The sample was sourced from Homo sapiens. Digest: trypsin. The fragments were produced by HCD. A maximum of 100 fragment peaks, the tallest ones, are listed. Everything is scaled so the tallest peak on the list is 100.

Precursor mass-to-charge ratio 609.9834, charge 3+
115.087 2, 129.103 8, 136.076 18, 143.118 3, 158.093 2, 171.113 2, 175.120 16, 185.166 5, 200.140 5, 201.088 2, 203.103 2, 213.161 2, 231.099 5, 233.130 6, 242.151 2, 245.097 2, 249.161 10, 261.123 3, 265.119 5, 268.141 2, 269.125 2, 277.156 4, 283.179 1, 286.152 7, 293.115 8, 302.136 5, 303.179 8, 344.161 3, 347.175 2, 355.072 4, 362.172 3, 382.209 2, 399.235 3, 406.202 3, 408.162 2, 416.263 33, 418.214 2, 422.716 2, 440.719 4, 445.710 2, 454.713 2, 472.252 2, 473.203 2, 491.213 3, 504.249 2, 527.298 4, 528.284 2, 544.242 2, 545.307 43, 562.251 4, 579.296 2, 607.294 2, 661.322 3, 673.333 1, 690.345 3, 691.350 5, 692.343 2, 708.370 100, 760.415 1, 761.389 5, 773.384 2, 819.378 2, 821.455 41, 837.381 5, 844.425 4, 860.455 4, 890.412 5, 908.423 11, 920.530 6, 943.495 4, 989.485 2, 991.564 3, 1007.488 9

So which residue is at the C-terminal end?
Arginine (R).

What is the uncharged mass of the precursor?
1826.928 Da, where the mass equals 3 times (m/z − 1.00728).

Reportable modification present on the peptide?
Yes, it bears oxidation on M3.

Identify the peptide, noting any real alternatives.
AKM(ox)PYTEAVIYEIQR [99%]

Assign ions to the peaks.
y1 175.120, y2 303.179, y3 416.263, y4 545.307, y5 708.370, y6 821.455, y7 920.530, y8 991.564, b2 200.140, b3 347.175, b5 607.294, b7 837.381, b8 908.423, b8(2+) 454.713, b9 1007.488, b9(2+) 504.249, y1-17 158.093, y2-17 286.152, y3-17 399.235, y4-18 527.298, y4-17 528.284, y5-17 691.350, b3-64 283.179, b7-64 773.384, b7-18 819.378, b8-64 844.425, b8-18 890.412, b8-18(2+) 445.710, b9-64 943.495, b9-18 989.485, a5 579.296, int(AV-28) 143.118, int(AV) 171.113, int(VI-28) 185.166, int(EA) 201.088, int(TE-28) 203.103, int(VI) 213.161, int(TE) 231.099, int(PY-28) 233.130, int(IQ) 242.151, int(M(ox)P) 245.097, int(IY-28) 249.161, int(PY) 261.123, int(YT) 265.119, int(IY) 277.156, int(YE) 293.115, int(TEA) 302.136, int(PYT-18) 344.161, int(PYT) 362.172, int(IYE) 406.202, int(M(ox)PY) 408.162, int(PYTE) 491.213, int(PYTEA) 562.251, int(PYTEAV) 661.322, Imm-Y 136.076

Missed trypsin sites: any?
missed=1; after K2.

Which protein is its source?
Cytochrome P450 2B6 (CYP2B6, P20813), residues 344 to 358.